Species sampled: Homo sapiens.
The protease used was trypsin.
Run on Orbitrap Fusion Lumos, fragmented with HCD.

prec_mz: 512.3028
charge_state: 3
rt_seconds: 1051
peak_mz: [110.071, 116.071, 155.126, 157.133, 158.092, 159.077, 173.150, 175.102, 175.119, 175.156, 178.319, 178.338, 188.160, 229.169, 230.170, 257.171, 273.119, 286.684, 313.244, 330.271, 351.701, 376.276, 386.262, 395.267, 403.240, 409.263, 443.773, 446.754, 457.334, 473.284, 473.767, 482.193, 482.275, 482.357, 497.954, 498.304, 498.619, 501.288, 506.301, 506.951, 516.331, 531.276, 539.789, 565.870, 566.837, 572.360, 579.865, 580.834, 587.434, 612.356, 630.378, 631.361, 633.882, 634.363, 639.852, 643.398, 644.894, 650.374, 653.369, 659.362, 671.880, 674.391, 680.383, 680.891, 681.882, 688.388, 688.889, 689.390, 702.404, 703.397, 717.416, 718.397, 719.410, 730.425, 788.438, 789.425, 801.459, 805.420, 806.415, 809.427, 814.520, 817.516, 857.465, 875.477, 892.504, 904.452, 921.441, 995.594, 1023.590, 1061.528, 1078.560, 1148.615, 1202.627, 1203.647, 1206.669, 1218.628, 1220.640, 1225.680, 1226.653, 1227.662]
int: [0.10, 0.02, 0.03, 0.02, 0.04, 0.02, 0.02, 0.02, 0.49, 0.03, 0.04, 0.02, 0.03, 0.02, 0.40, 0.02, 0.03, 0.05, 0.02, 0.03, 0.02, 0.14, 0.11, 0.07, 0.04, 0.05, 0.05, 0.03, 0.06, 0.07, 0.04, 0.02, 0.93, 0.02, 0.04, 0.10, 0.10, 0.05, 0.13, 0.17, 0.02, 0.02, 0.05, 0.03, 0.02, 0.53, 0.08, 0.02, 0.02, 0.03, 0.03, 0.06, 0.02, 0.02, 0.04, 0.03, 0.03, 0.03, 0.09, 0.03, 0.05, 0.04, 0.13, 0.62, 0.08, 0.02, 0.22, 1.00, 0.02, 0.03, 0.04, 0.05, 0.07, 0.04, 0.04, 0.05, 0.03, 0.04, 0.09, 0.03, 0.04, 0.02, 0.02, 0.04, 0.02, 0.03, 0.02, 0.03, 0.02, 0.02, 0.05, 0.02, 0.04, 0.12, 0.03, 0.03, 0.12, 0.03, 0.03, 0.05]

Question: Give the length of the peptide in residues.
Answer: Residue count: 10.

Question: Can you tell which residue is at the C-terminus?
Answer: That is arginine (R).

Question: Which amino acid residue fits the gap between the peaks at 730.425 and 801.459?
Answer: gap=71.034; residue=alanine (A); residue mass=71.037

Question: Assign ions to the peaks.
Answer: 175.119 y1 | 403.240 y5++ | 892.504 y6 | 446.754 y6++ | 482.275 y7++ | 1078.560 y8 | 539.789 y8++ | 457.334 b2 | 229.169 b2++ | 572.360 b3 | 286.684 b3++ | 643.398 b4 | 730.425 b5 | 801.459 b6 | 579.865 b7++ | 680.891 b9++ | 158.092 y1-NH3 | 273.119 y2-NH3 | 717.416 y4-NH3 | 788.438 y5-NH3 | 875.477 y6-NH3 | 531.276 y8-NH3++ | 506.301 p-H2O+++ | 159.077 internal AS | 516.331 internal SAK[TMT6plex] | 631.361 internal K[TMT6plex]DAS | 230.170 intact tag

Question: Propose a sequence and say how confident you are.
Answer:
- VK[TMT6plex]DASAK[TMT6plex]SDR | 0.99